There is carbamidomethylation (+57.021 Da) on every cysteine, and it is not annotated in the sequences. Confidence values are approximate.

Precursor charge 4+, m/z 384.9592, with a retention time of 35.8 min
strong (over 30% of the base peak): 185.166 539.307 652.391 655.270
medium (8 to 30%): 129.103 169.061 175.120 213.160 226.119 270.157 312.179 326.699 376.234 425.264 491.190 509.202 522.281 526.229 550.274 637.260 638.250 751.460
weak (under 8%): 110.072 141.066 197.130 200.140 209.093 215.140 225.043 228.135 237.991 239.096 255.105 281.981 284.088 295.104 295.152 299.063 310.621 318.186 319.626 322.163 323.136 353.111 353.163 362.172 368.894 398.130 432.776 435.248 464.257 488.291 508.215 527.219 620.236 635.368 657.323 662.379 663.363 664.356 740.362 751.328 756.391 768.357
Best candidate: EGDNKEIVINIHR
ID confidence: 0.99
Runners-up: none
Molecular formula: C65H109N21O22
Theoretical neutral mass: 1535.8056 Da
Bonds covered: 7 of 12
Measured neutral mass: 1535.808 Da
Residues the ladder does not order: E1-E6
Annotated peaks: 110.072 -> imm. H, 169.061 -> b2-H2O, 175.120 -> y1, 185.166 -> internal IV-CO, 200.140 -> internal IN-CO, 213.160 -> internal IV, 228.135 -> internal IN, 270.157 -> y4 2+, 284.088 -> b3-H2O, 295.152 -> y2-NH3, 312.179 -> y2, 318.186 -> y5-NH3 2+, 326.699 -> y5 2+, 376.234 -> y6 2+, 398.130 -> b4-H2O, 425.264 -> y3, 432.776 -> y7 2+, 488.291 -> y8-H2O 2+, 522.281 -> y4-NH3, 526.229 -> b5-H2O, 539.307 -> y4, 635.368 -> y5-NH3, 652.391 -> y5, 655.270 -> b6-H2O, 751.460 -> y6, 768.357 -> b7-H2O

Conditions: The sample material stems from Homo sapiens. The proteins underwent trypsin digestion. MS/MS fragmentation: HCD.